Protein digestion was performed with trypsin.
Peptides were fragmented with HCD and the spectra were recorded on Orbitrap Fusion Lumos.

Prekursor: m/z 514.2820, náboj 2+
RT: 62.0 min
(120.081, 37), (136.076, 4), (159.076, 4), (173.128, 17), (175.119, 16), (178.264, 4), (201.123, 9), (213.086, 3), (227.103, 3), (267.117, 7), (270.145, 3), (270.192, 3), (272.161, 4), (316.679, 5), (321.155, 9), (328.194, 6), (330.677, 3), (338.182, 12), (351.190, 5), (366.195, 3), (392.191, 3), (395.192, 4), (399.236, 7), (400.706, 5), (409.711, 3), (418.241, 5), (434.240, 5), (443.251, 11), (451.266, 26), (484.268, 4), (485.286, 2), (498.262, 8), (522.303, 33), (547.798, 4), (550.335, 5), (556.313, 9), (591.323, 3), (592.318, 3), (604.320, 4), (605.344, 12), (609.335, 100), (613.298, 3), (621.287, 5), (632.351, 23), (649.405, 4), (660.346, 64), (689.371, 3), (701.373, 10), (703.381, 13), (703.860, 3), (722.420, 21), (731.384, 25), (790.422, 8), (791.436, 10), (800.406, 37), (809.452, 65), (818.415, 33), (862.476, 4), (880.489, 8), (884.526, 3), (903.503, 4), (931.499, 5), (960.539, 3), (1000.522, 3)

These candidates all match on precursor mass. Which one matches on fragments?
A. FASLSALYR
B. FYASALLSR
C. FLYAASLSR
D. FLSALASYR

A - FASLSALYR. Compare the matched b and y ions: 8 for A, 2 for B, 2 for C and 4 for D.

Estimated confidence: 99%
Matched peaks:
ion	m/z
F immonium	120.081
Y immonium	136.076
int AS	159.076
int SL-CO	173.128
y1	175.119
int SL	201.123
int ASL	272.161
y2-NH3	321.155
y2	338.182
y3-NH3	434.240
y3	451.266
y4	522.303
y5-H2O	591.323
y5	609.335
y6	722.420
y7-H2O	791.436
y7	809.452
y8-H2O	862.476
y8	880.489